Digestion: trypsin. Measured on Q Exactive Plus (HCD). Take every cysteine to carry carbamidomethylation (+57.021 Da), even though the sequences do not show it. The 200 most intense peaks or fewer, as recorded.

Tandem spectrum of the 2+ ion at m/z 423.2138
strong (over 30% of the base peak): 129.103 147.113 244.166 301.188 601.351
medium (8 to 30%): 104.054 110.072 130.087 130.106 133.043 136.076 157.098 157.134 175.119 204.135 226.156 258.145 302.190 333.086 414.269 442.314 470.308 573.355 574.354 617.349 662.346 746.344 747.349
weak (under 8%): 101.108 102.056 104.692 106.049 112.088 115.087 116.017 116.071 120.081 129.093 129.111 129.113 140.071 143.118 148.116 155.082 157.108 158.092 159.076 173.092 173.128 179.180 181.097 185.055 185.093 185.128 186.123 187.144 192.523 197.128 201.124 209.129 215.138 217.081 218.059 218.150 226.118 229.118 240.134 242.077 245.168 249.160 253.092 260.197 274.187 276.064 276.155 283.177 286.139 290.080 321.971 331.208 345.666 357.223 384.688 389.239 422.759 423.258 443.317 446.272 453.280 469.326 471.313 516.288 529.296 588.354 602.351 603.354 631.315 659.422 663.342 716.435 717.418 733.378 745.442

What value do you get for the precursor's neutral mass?
844.413 Da, where the mass equals 2 times (m/z − 1.00728).

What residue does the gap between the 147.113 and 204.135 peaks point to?
Spacing 57.022 -> glycine (G), residue mass 57.021.

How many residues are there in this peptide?
Number of residues: 8.

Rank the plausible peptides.
VGCDLPGK
Probability: 0.99

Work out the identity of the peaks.
imm(K)	101.108
a2	129.103
y1-NH3	130.087
imm(C(cam))	133.043
y1	147.113
y1 iso1	148.116
b2	157.098
y2-H2O	186.123
y2	204.135
y3-H2O	283.177
y3	301.188
y3 iso1	302.190
int GCD	333.086
y4	414.269
y5	529.296
y7	746.344
y7 iso1	747.349

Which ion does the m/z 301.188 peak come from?
Assignment for m/z 301.188: y3, i.e. the last 3 residues (PGK), charge 1+.

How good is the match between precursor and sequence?
Against the calculated m/z of 423.2129, the error is +2.1 ppm.